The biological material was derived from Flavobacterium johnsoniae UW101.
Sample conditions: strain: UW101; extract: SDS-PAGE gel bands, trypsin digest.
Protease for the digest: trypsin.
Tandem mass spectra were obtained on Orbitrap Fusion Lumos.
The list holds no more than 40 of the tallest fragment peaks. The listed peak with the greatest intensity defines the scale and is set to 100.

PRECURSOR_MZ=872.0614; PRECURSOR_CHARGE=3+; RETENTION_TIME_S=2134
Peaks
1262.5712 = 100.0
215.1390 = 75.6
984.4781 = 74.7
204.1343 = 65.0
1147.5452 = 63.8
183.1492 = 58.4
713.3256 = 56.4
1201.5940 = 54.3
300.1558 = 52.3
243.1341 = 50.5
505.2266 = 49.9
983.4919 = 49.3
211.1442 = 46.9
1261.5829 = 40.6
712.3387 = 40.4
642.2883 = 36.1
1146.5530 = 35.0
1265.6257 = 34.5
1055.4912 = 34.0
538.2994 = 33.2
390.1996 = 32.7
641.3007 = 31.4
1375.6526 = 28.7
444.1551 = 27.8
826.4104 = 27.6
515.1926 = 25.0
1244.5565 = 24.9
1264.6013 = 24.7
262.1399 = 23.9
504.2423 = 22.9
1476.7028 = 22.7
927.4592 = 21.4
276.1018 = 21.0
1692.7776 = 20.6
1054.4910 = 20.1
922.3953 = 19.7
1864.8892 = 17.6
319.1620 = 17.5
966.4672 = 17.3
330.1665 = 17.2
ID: IEGAGM[Oxidation]AFESETIDYGTIAHN[Deamidated]ADGK
Probability correct: 0.90
Molecular formula: C111H168N28O43S | Theoretical neutral mass: 2613.1541 Da | Protein's organism: Flavobacterium johnsoniae | Order taken from the database: I1-E2, A4-E9, S10-E11, G24-K25
Peaks accounted for: y12 1262.5712, a2 215.1390, y10 984.4781, y2 204.1343, y11 1147.5452, y7 713.3256, b3 300.1558, b2 243.1341, y5 505.2266, y6 642.2883, b20^2 1055.4912, y4 390.1996, y13 1375.6526, y8 826.4104, y12-H2O 1244.5565, y14 1476.7028, y9 927.4592, AGM[Oxidation] internal 276.1018, y16 1692.7776, b9 922.3953, y3 319.1620, y10-H2O 966.4672, TID internal 330.1665